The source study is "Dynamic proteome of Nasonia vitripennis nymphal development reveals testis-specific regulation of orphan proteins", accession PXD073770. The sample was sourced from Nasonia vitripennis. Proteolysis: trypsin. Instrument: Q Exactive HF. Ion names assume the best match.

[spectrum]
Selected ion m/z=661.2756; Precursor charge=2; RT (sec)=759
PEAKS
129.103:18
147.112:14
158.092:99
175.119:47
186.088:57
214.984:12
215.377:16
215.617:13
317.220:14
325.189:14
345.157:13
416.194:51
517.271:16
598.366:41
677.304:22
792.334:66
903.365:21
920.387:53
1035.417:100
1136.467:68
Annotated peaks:
* 175.12 = y1 +R
* 517.27 = y4 +ENV
* 677.30 = y5 +C(+57.02)
* 792.33 = y6 +D
* 920.39 = y7 +Q
* 1035.42 = y8 +D
* 1136.47 = y9 +T
* 186.09 = b2 +NA
* 903.37 = y7-NH3
* 158.09 = a2
Interpretation: NATDQDC(+57.02)ENVR (high)
Mods: carbamidomethylation on C7
Error: +0.2 ppm
Bonds covered: 7 of 10
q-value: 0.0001
Precursor neutral mass: 1320.537 Da
Residues the ladder does not order: N1-A2, E8-V10